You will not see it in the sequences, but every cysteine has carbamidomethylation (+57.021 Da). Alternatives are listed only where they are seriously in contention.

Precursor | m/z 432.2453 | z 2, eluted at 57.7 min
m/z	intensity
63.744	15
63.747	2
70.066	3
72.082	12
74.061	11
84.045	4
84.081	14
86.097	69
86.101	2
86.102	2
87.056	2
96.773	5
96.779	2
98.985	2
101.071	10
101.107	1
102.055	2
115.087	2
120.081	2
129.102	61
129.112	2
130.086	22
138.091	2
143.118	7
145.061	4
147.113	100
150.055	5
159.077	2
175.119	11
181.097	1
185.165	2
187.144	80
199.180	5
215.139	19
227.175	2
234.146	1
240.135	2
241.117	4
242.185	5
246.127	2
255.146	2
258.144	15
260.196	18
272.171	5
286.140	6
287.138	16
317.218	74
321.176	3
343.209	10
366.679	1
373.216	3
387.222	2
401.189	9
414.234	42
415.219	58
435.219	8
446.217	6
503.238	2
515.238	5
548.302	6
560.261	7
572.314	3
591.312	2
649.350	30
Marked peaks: y1 (147.113), y2 (234.146), y3 (321.176), y4 (435.219), y5 (548.302), y6 (649.350), b2 (215.139), y1-H2O (129.102), y1-NH3 (130.086), a1 (74.061), a2 (187.144), Imm-K-NH3 (84.081), Imm-L/I (86.097), Imm-N (87.056), Imm-K (101.107)
What it could be:
1) TLTLNSSK (confident, 99%)
Modified residues: none; Molecular formula: C36H66N10O14; Monoisotopic mass: 862.4760 Da; Intensity explained: 52%; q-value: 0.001; Observed mass: 862.476 Da; Order not shown by the fragments: T1-L2

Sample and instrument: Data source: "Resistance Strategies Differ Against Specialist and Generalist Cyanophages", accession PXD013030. Sample conditions: organism: Synechococcus; treatment: cyanophage infection. For digestion, trypsin was used. The fragmentation method was HCD, and the measurements were made on Q Exactive.